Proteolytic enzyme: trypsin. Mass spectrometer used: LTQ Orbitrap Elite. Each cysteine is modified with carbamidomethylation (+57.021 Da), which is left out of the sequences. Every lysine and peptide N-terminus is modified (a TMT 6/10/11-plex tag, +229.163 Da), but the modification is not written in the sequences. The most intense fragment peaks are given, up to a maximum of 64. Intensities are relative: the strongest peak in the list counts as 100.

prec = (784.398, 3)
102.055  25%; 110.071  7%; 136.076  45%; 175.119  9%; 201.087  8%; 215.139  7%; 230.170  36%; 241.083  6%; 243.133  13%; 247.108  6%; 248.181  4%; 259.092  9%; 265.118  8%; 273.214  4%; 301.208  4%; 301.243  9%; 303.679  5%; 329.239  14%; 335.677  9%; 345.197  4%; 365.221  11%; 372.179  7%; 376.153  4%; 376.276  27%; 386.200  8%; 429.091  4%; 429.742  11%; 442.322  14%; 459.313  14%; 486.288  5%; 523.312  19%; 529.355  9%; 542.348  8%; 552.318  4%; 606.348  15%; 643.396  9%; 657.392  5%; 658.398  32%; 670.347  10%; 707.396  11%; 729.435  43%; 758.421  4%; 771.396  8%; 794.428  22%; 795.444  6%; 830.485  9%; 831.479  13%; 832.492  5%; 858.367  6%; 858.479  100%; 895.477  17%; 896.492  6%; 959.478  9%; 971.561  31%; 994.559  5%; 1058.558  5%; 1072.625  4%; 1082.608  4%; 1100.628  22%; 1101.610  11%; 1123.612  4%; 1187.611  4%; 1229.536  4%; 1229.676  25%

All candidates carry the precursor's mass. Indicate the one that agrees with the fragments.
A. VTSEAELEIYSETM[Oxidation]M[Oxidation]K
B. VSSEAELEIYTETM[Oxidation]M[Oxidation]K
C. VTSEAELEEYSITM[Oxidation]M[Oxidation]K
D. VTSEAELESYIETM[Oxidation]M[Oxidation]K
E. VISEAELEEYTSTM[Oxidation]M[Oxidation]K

(E)
Tally of matched b and y ions: 7 for A, 7 for B, 7 for C, 7 for D and 14 for E.

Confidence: 99%
Ion assignments: 858.479 -> b6, 136.076 -> immonium Y, 729.435 -> b5, 230.170 -> whole tag, 658.398 -> b4, 971.561 -> b7, 376.276 -> y1, 102.055 -> immonium E, 794.428 -> y5-CH4SO, 523.312 -> y2, 895.477 -> y6-CH4SO, 606.348 -> y3-CH4SO, 442.322 -> b2, 459.313 -> y2-CH4SO, 329.239 -> b1, 243.133 -> internal EL, 707.396 -> y4-CH4SO, 670.347 -> y3, 259.092 -> internal EE, 830.485 -> a6, 301.243 -> a1, 335.677 -> y3++, 959.478 -> y6, 529.355 -> b3, 265.118 -> internal YT, 386.200 -> y4++, 771.396 -> y4, 201.087 -> internal EA, 215.139 -> internal EL-CO, 372.179 -> internal ELE, 247.108 -> internal YT-H2O, 241.083 -> internal EE-H2O, 303.679 -> y3-CH4SO++